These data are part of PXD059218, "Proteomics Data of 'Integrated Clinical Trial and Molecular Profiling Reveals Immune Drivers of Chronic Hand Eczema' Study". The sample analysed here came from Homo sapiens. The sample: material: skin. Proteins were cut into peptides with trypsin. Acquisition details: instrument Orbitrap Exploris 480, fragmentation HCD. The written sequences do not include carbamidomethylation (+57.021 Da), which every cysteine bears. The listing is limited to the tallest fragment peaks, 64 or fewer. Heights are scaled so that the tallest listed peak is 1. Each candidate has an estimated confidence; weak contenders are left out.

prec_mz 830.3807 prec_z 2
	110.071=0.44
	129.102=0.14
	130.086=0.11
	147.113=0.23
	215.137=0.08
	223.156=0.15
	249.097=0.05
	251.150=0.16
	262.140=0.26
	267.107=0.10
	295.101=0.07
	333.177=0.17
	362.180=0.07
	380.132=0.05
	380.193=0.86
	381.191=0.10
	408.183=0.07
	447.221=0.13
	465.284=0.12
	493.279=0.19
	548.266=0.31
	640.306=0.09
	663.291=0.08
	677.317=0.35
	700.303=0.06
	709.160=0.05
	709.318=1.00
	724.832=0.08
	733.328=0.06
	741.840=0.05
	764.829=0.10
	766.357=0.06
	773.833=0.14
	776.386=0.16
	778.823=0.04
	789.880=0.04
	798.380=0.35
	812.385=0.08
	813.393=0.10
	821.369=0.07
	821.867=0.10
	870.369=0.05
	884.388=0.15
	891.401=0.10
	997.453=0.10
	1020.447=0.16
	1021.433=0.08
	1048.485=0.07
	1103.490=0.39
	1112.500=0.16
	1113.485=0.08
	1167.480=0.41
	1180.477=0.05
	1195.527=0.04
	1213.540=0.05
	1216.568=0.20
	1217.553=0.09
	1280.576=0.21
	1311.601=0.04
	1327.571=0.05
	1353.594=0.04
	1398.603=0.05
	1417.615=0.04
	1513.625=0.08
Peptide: IEHIM(ox)EDLDTNADK
Estimated confidence: confident, 99%
Modifications: oxidation on M5 | Monoisotopic mass: 1658.7458 Da | Bond coverage: 13 of 13 | Observed mass: 1658.747 Da | Termini: one end was not made by the enzyme
Peak annotations:
	110.071=0.44 (imm H)
	129.102=0.14 (y1-H2O+)
	130.086=0.11 (y1-NH3+)
	147.113=0.23 (y1+)
	215.137=0.08 (a2+)
	223.156=0.15 (int HI-CO)
	249.097=0.05 (int EH-H2O)
	251.150=0.16 (int HI)
	262.140=0.26 (y2+)
	267.107=0.10 (int EH)
	295.101=0.07 (n/a)
	333.177=0.17 (y3+)
	362.180=0.07 (b3-H2O+)
	380.132=0.05 (n/a)
	380.193=0.86 (b3+)
	381.191=0.10 (n/a)
	408.183=0.07 (n/a)
	447.221=0.13 (y4+)
	465.284=0.12 (a4+)
	493.279=0.19 (b4+)
	548.266=0.31 (y5+)
	640.306=0.09 (b5+)
	663.291=0.08 (y6+)
	677.317=0.35 (y12-CH4SO++)
	700.303=0.06 (y12-H2O++)
	709.160=0.05 (n/a)
	709.318=1.00 (y12++)
	724.832=0.08 (n/a)
	733.328=0.06 (n/a)
	741.840=0.05 (y13-CH4SO++)
	764.829=0.10 (y13-H2O++)
	766.357=0.06 (n/a)
	773.833=0.14 (y13++)
	776.386=0.16 (y7+)
	778.823=0.04 (n/a)
	789.880=0.04 (n/a)
	798.380=0.35 (precursor-CH4SO++)
	812.385=0.08 (n/a)
	813.393=0.10 (n/a)
	821.369=0.07 (precursor-H2O++)
	821.867=0.10 (precursor-NH3++)
	870.369=0.05 (n/a)
	884.388=0.15 (b7+)
	891.401=0.10 (y8+)
	997.453=0.10 (b8+)
	1020.447=0.16 (y9+)
	1021.433=0.08 (n/a)
	1048.485=0.07 (n/a)
	1103.490=0.39 (y10-CH4SO+)
	1112.500=0.16 (b9+)
	1113.485=0.08 (n/a)
	1167.480=0.41 (y10+)
	1180.477=0.05 (n/a)
	1195.527=0.04 (b10-H2O+)
	1213.540=0.05 (b10+)
	1216.568=0.20 (y11-CH4SO+)
	1217.553=0.09 (n/a)
	1280.576=0.21 (y11+)
	1311.601=0.04 (n/a)
	1327.571=0.05 (b11+)
	1353.594=0.04 (n/a)
	1398.603=0.05 (b12+)
	1417.615=0.04 (y12+)
	1513.625=0.08 (b13+)